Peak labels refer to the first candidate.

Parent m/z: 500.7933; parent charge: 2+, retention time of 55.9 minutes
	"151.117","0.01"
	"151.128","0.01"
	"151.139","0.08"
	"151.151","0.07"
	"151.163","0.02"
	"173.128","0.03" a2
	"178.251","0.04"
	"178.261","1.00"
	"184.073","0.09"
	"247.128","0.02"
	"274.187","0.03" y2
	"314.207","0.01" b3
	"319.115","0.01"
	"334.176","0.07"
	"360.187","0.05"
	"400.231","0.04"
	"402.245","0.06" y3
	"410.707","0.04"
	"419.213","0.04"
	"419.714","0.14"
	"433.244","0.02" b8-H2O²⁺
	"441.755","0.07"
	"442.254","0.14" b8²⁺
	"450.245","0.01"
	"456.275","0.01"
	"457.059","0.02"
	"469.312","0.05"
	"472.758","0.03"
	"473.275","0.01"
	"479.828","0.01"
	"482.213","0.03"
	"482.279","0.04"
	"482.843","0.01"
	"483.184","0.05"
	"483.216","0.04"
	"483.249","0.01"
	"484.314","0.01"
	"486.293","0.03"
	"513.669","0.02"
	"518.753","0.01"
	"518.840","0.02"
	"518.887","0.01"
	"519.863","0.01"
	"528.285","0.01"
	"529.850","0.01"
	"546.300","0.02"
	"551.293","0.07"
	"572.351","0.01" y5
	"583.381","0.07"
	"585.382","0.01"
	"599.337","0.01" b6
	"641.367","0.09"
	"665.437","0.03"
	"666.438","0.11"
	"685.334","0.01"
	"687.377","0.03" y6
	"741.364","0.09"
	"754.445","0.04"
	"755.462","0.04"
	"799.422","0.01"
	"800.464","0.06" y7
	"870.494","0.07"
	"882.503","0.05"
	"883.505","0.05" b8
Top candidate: SILDAVQRV, probable
Mods: none | Monoisotopic mass: 999.5713 Da | Matched intensity: 13% | Backbone bonds with an ion: 6 of 8 | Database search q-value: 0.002 | Source protein: Probable oxidoreductase PXDNL (PXDNL, A1KZ92) | Position in protein: 613-621 | Order not fixed by the main ion series: S1-I2, A5-V6

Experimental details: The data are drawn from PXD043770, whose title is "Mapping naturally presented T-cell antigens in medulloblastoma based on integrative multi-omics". The sample derives from Homo sapiens. Sample conditions: material: brain tumor tissue; clinical group: medulloblastoma; extract: HLA class I immunoprecipitation (W6/32). The peptides were not produced by a protease digestion step. Fragment spectra were generated by CID and measured on Orbitrap Fusion Lumos.